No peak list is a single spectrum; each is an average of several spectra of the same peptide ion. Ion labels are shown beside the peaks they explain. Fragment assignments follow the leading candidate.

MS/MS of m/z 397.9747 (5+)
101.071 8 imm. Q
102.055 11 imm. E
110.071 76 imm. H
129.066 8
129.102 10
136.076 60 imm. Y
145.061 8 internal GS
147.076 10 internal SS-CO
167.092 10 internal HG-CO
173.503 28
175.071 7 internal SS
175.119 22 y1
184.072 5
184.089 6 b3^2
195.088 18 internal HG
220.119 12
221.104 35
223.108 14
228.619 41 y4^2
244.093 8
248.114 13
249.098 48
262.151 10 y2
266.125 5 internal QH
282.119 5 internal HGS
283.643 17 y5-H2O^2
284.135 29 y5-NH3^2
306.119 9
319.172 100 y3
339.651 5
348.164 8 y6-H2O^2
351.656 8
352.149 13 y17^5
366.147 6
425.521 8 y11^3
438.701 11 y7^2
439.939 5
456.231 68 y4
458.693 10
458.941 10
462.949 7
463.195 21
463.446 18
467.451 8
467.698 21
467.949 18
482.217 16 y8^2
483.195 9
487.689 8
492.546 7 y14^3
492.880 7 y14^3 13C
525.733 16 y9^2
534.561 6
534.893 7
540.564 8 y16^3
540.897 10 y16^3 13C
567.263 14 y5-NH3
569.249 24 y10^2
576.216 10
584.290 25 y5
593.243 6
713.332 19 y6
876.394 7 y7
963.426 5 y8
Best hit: TQHGSGSGHSSSYEQHGSR (prob. 99%)
Elemental formula: C78H116N30O32 | Theoretical neutral mass: 1984.8372 Da | Source protein: Hornerin (HRNR, Q86YZ3) | Taxon: Homo sapiens | Residues whose order the peaks leave open: T1-Q2, G4-S5, G6-G8

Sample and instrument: Sample source (organism): Homo sapiens. Fragmentation mode: HCD.